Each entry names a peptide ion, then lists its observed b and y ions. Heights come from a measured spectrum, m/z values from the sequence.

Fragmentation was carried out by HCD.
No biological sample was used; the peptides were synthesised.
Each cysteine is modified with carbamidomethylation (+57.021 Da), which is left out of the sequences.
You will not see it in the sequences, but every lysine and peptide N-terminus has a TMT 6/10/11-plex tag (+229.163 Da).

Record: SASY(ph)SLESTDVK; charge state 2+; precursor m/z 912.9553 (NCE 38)
    317.202 42 [b1+]
    376.276 70 [y1+]
    388.239 35 [b2+]
    475.271 22 [b3+]
    475.344 100 [y2+]
    590.371 15 [y3+]
    691.419 11 [y4+]
    718.301 7 [b4+]
    778.451 22 [y5+]
    805.333 11 [b5+]
    907.493 11 [y6+]
    918.417 9 [b6+]
    1020.577 5 [y7+]
    1047.460 14 [b7+]
    1107.609 7 [y8+]
    1134.492 2 [b8+]
    1350.566 14 [b10+]
    1437.671 2 [y10+]
    1449.635 3 [b11+]
    1508.708 2 [y11+]

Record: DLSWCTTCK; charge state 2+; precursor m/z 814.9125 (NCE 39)
    345.197 100 [b1+]
    376.276 32 [y1+]
    458.281 36 [b2+]
    536.306 30 [y2+]
    545.313 52 [b3+]
    637.354 24 [y3+]
    731.393 15 [b4+]
    738.402 20 [y4+]
    891.423 13 [b5+]
    898.432 22 [y5+]
    992.471 5 [b6+]
    1084.512 11 [y6+]
    1093.519 4 [b7+]
    1171.544 10 [y7+]
    1253.549 2 [b8+]
    1284.628 5 [y8+]

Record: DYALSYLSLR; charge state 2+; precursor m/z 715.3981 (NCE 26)
    175.119 12 [y1+]
    288.203 1 [y2+]
    345.197 11 [b1+]
    375.235 1 [y3+]
    508.260 4 [b2+]
    579.298 4 [b3+]
    651.382 100 [y5+]
    692.382 6 [b4+]
    738.414 3 [y6+]
    779.414 5 [b5+]
    851.499 4 [y7+]
    922.536 4 [y8+]
    942.477 6 [b6+]
    1055.561 7 [b7+]
    1085.599 10 [y9+]
    1142.593 5 [b8+]
    1255.677 2 [b9+]

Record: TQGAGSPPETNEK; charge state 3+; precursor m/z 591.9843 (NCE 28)
    360.708 5 [y4++]
    376.276 14 [y1+]
    473.756 6 [y6++]
    505.318 14 [y2+]
    516.298 3 [b3+]
    522.282 100 [y7++]
    587.335 6 [b4+]
    619.361 15 [y3+]
    644.357 11 [b5+]
    720.409 13 [y4+]
    731.389 84 [b6+]
    849.452 6 [y5+]
    946.504 21 [y6+]
    1043.557 3 [y7+]
    1054.537 5 [b9+]

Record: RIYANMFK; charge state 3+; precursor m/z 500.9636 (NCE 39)
    193.639 15 [b1++]
    250.181 3 [b2++]
    262.176 4 [y2++]
    327.696 2 [y3++]
    331.713 8 [b3++]
    367.232 9 [b4++]
    376.276 96 [y1+]
    386.271 8 [b1+]
    424.253 45 [b5++]
    489.773 16 [b6++]
    499.355 3 [b2+]
    523.344 100 [y2+]
    563.307 9 [b7++]
    654.385 35 [y3+]
    662.419 4 [b3+]
    733.456 8 [b4+]
    768.428 13 [y4+]
    839.465 4 [y5+]
    847.499 24 [b5+]
    978.539 4 [b6+]
    1125.608 2 [b7+]

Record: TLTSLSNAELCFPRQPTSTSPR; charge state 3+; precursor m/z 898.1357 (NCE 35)
    175.119 69 [y1+]
    272.172 47 [y2+]
    331.218 100 [b1+]
    359.204 31 [y3+]
    444.302 73 [b2+]
    460.251 15 [y4+]
    545.350 59 [b3+]
    547.283 16 [y5+]
    563.802 22 [y10++]
    632.382 78 [b4+]
    637.336 15 [y11++]
    745.384 64 [y7+]
    745.466 26 [b5+]
    773.893 86 [y13++]
    832.498 53 [b6+]
    838.415 10 [y14++]
    873.442 51 [y8+]
    910.482 20 [b14++]
    930.955 24 [y16++]
    946.541 47 [b7+]
    974.512 41 [b15++]
    1017.578 42 [b8+]
    1031.013 11 [y18++]
    1074.529 44 [y19++]
    1117.078 12 [b18++]
    1125.053 49 [y20++]
    1146.620 77 [b9+]
    1167.602 15 [b19++]
    1211.118 11 [b20++]
    1259.644 48 [b21++]
    1419.735 16 [b11+]
    1566.803 16 [b12+]

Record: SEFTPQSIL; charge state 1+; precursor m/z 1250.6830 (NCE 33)
    317.202 8 [b1+]
    446.245 33 [b2+]
    557.329 15 [y5+]
    593.313 51 [b3+]
    658.377 2 [y6+]
    694.361 100 [b4+]
    791.414 2 [b5+]
    919.472 19 [b6+]
    1006.504 26 [b7+]
    1119.588 12 [b8+]

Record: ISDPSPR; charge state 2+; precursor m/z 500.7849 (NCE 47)
    175.119 25 [y1+]
    272.172 16 [y2+]
    343.254 18 [b1+]
    359.204 3 [y3+]
    430.286 15 [b2+]
    456.257 100 [y4+]
    545.313 57 [b3+]
    729.398 2 [b5+]